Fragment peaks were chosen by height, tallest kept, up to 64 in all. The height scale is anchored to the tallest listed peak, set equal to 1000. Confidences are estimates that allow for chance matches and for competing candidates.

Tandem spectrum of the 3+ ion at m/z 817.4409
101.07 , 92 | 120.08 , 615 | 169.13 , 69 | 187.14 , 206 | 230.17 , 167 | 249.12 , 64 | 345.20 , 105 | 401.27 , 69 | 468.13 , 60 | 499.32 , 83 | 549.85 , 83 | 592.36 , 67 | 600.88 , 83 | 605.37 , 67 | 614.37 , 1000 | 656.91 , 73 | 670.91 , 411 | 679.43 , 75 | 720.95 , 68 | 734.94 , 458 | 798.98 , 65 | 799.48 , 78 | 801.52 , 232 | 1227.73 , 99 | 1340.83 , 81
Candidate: [+229.1629]-DVK[+229.1629]PVTEIQQNGSDFTIT, probability 90%
Modified residues: a TMT 6/10/11-plex tag on the N-terminus and a TMT 6/10/11-plex tag on K3
Formula: C102[13C]8H178N24[15N]2O36
Explained intensity: 84%
Bonds covered: 8 of 17
From protein: Fatty acid-binding protein 10-A, liver basic (fabp10a, Q9I8L5)
Location: 34-51
Precursor neutral mass: 2449.301 Da
Matched peaks: b7^2 = 614.37, imm. F = 120.08, b9^2 = 734.94, b8^2 = 670.91, b3 = 801.52, intact tag = 230.17, b1 = 345.20, b7 = 1227.73, imm. Q = 101.07, b5^2 = 499.32, b6^2 = 549.85, b8 = 1340.83, b10^2+i = 799.48, b3^2 = 401.27, b7-H2O^2 = 605.37, b10^2 = 798.98, int(FT) = 249.12

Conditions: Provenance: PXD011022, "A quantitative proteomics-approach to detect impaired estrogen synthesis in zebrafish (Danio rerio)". The biological source of the sample is Danio rerio. Zebrafish were exposed for 21 days to the aromatase inhibitor fadrozole at 0, 0.1, 1 and 10 µg/L in a fish short-term reproduction assay to link aromatase inhibition with reproductive effects. Liver and gonad proteomes of each sex were quantified by TMT-6plex, with the dose groups and replicates pooled into one multiplexed run per tissue. Recorded for this sample: material: liver; time: 21 days exposure. Protein cleavage by trypsin. The experiment used Q Exactive as its mass spectrometer.